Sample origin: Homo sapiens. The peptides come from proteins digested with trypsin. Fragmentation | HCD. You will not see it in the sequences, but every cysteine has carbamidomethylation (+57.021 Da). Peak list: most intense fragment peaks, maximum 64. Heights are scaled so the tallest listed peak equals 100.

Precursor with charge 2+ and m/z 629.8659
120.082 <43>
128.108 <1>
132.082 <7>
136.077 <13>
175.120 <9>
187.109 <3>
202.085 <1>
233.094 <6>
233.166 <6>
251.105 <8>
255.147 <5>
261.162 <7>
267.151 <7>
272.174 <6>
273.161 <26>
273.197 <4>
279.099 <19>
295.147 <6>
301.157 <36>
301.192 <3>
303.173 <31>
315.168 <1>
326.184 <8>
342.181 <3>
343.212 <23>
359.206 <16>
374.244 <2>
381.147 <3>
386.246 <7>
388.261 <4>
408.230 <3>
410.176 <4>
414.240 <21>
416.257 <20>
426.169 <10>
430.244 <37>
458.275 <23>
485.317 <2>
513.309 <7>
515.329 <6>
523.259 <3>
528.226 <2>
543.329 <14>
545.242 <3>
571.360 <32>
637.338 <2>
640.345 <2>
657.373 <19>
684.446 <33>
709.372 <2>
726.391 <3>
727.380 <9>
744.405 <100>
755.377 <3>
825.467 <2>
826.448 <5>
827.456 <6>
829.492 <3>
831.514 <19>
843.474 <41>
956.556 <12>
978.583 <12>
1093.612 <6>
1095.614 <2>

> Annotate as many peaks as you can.
175.120,y1
343.212,y3
430.244,y4
543.329,y5
657.373,y6
744.405,y7
843.474,y8
956.556,y9
303.173,b2
416.257,b3
515.329,b4
829.492,b7
326.184,y3-17
640.345,y6-17
726.391,y7-18
727.380,y7-17
825.467,y8-18
826.448,y8-17
128.108,a1
388.261,a3
187.109,int(VS)
202.085,int(SN)
233.166,int(FL-28)
261.162,int(FL)
315.168,int(SNL)
414.240,int(LVSN)
120.082,immonium F
827.456,y8-17 isotope

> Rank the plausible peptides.
(+42.01)-IFLVSNLSPAR [probable]
Probable co-eluting peptide: YDFFLLVSPR [z=2] - y2 272.174, b2 279.099, y3 359.206, b3 426.169, y4 458.275, y5 571.360, y6 684.446, y7 831.514, y8 978.583, y9 1093.612